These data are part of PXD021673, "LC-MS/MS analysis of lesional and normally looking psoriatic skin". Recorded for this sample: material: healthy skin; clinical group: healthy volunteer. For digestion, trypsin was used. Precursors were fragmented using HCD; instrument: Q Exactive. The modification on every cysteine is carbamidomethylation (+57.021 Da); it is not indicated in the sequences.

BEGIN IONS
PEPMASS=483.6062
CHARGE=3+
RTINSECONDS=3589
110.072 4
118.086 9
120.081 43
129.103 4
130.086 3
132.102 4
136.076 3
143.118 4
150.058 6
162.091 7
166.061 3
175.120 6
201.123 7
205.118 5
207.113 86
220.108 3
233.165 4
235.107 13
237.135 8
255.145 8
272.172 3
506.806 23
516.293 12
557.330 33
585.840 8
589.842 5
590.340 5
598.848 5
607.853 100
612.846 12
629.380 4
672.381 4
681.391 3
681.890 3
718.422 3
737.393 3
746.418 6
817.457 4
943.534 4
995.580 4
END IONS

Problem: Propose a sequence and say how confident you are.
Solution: SFTTGGLRIPFPR
Estimated confidence: high, 99%

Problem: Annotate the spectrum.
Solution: immonium F = 120.08 | y1 = 175.12 | a2 = 207.11 | b2 = 235.11 | y2-17 = 255.15 | y2 = 272.17 | y9(2+) = 506.81 | y4 = 516.29 | y10(2+) = 557.33 | y11-18(2+) = 598.85 | y11(2+) = 607.85 | y5 = 629.38 | y12-18(2+) = 672.38 | y12(2+) = 681.39 | y12(2+) 13C = 681.89 | y9-17 = 995.58

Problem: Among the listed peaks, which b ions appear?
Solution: b2.

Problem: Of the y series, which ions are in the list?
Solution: y1, y2, y4, y5, y9, y10, y11 and y12.

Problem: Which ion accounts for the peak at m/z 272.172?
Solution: You are looking at y2 at m/z 272.172, which corresponds to the last 2 residues (PR), charge 1+.